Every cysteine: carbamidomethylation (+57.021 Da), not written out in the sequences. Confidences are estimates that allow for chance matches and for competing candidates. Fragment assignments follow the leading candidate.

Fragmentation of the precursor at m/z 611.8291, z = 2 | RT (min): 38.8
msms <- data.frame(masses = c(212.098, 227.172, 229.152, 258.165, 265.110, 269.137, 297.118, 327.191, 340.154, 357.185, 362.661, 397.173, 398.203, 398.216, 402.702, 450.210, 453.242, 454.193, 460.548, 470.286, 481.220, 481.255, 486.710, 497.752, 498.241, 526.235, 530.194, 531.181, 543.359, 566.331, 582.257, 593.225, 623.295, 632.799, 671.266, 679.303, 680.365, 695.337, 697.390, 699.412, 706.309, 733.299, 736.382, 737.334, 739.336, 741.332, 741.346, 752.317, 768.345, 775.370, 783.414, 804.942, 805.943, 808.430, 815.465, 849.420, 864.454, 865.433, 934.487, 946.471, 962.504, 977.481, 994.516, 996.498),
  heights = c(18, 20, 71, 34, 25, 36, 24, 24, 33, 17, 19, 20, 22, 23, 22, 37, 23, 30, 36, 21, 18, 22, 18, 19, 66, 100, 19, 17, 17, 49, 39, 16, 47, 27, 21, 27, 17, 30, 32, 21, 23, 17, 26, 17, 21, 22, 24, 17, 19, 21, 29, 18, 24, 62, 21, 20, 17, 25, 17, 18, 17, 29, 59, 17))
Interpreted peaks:
m/z 229.152: y2
m/z 996.498: y8
m/z 227.172: b2
m/z 566.331: b5
m/z 680.365: b6
m/z 808.430: b7
m/z 994.516: b8
m/z 865.433: y7-NH3
m/z 977.481: b8-NH3
Likeliest peptide: LLNQPNQWPL
Chance of being right: 95%
Molecular formula: C57H87N15O15
Monoisotopic mass: 1221.6506 Da
Precursor mass error: -5.7 ppm
Intensity explained: 20%
Precursor neutral mass: 1221.644 Da

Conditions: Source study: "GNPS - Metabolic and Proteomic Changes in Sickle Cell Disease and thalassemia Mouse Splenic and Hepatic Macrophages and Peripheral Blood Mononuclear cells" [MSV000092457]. The sample originates from Mus musculus. The study asks how macrophage metabolism and proteome are reprogrammed in two mouse models of beta-globin disorders: Berkeley sickle cell mice (Berk-ss) and beta-thalassemia mice (Hbbth3/+). Both are compared with background C57BL6/J mice. Spleen macrophages, liver macrophages and peripheral blood mononuclear cells were profiled by metabolomics and proteomics. Sample details: material: spleen macrophages; health: beta-thalassemia; genotype: Hbbth3/+ (heterozygous beta1/beta2 globin deletion). Enzyme: trypsin. Instrument = timsTOF Pro 2.